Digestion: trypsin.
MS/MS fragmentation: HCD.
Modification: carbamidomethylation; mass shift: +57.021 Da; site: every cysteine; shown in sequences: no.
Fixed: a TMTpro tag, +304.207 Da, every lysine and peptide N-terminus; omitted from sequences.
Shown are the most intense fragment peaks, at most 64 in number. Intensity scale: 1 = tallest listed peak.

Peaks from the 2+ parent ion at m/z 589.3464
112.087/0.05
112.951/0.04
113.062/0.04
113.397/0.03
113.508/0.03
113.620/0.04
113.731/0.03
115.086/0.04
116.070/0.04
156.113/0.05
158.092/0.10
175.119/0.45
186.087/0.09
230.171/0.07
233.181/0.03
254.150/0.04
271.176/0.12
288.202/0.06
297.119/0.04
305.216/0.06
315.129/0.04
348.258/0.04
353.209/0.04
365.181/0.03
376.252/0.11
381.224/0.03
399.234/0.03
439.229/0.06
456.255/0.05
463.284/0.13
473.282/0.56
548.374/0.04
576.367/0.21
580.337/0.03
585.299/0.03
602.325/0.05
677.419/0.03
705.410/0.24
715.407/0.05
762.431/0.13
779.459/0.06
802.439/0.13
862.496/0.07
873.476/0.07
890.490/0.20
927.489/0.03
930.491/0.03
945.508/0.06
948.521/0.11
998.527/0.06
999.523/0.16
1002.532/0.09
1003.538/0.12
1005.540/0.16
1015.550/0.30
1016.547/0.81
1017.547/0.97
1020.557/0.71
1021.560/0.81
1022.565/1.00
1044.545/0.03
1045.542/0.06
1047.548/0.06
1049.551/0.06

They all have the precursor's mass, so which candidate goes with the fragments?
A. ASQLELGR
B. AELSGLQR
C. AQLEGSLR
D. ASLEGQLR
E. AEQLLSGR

Pick D, ASLEGQLR. The number of matched b and y ions is 5 for A, 6 for B, 5 for C, 12 for D and 3 for E.

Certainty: confident, 99%
Peak annotations:
y1 +R: 175.119
y2 +L: 288.202
y4 +GQ: 473.282
y5 +E: 602.325
y6 +L: 715.407
y7 +S: 802.439
b1 +A: 376.252
b2 +S: 463.284
b3 +L: 576.367
b4 +E: 705.410
b5 +G: 762.431
b6 +Q: 890.490
y1-NH3: 158.092
y2-NH3: 271.176
y3-NH3: 399.234
y4-NH3: 456.255
y5-NH3: 585.299
a1: 348.258
a3: 548.374
a4: 677.419
a6: 862.496
precursor-H2O^2: 580.337
EGQ-H2O internal: 297.119
EGQ internal: 315.129
imm R-NH3: 112.087
tag ion: 305.216